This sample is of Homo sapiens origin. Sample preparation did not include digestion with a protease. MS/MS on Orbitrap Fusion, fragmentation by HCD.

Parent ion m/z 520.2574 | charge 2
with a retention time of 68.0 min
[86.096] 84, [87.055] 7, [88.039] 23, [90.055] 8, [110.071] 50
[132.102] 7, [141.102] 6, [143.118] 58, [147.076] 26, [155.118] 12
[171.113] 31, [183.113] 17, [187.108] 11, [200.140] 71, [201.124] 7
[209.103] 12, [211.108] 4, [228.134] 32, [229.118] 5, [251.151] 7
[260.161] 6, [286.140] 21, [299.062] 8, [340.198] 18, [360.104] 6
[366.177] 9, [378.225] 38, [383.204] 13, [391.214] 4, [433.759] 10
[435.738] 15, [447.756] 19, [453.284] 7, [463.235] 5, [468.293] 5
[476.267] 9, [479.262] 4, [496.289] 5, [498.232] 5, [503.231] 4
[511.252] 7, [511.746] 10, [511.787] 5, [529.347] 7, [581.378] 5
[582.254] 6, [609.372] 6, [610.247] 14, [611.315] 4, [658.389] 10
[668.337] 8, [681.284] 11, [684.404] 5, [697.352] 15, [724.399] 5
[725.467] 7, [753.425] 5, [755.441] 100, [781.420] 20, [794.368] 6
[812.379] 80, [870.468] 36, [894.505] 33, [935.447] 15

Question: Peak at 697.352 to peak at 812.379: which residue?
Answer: gap=115.027; residue=aspartate (D); residue mass=115.027

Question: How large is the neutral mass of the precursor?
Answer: 1038.500 Da, from (m/z − 1.00728) × 2.

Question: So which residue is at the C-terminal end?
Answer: Leucine or isoleucine (L/I)

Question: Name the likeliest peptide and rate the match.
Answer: NLDDELHAI, secure

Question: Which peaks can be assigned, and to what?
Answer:
86.096  Imm-L/I
87.055  a1
88.039  Imm-D
110.071  Imm-H
132.102  y1
200.140  a2
211.108  b2-NH3
228.134  b2
340.198  y3
360.104  int(DDE)
453.284  y4
463.235  y8²⁺
511.252  precursor-H2O²⁺
511.746  precursor-NH3²⁺
697.352  y6
794.368  y7-H2O
812.379  y7